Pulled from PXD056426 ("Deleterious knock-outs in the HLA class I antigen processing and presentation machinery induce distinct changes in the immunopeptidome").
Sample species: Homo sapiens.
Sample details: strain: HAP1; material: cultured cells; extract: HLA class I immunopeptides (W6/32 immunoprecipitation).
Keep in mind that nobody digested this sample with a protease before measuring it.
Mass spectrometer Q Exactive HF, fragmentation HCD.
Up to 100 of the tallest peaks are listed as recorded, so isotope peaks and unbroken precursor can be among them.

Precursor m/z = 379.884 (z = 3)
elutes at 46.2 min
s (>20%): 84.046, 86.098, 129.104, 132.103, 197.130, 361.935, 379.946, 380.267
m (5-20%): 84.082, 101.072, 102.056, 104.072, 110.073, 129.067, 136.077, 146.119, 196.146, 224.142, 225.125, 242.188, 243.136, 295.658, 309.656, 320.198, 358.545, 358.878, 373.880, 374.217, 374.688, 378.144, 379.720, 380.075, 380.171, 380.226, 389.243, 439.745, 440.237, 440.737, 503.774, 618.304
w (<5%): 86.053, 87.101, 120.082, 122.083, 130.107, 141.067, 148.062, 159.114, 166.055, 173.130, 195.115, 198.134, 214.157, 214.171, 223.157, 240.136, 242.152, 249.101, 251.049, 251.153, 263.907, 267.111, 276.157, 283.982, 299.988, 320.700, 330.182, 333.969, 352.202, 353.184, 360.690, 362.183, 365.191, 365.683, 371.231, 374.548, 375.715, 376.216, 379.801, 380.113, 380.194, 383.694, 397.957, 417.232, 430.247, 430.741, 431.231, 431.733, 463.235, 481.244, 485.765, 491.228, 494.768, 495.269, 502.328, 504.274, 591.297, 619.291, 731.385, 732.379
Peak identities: 132.103 y1 +L, 389.243 y3 +KE, 502.328 y4 +I, 320.198 y5++ +H, 242.152 b2 +QL, 503.774 b8++, 243.136 y2-H2O, 371.231 y3-H2O, 375.715 y6-H2O++, 439.745 y7-H2O++, 440.237 y7-NH3++, 224.142 b2-H2O, 225.125 b2-NH3, 352.202 b3-H2O, 353.184 b3-NH3, 481.244 b4-H2O, 618.304 b5-H2O, 619.291 b5-NH3, 309.656 b5-H2O++, 731.385 b6-H2O, 732.379 b6-NH3, 430.247 b7-H2O++, 430.741 b7-NH3++, 494.768 b8-H2O++, 101.072 a1, 214.157 a2, 373.880 parent-H2O+++, 223.157 internal HI-CO, 242.188 internal IK, 249.101 internal EH-H2O, 251.153 internal HI, 267.111 internal EH, 362.183 internal EHI-H2O, 380.194 internal EHI, 84.046 immonium E-H2O, 84.082 immonium K-NH3, 86.098 immonium L/I, 102.056 immonium E, 110.073 immonium H, 87.101 immonium L/I isotope, 320.700 y5++ isotope, 374.217 parent-H2O+++ isotope, 374.548 parent-H2O+++ 2nd isotope, 376.216 y6-H2O++ isotope, 440.737 y7-NH3++ isotope, 495.269 b8-H2O++ isotope, 504.274 b8++ isotope
Matches:
1. QLQEHIKEL, 0.99
Modifications: none; Calculated mass: 1136.6190 Da; Organism: Homo sapiens; Neutral mass: 1136.630 Da; Order not shown by the fragments: Q1-L2, Q3-E4, K7-E8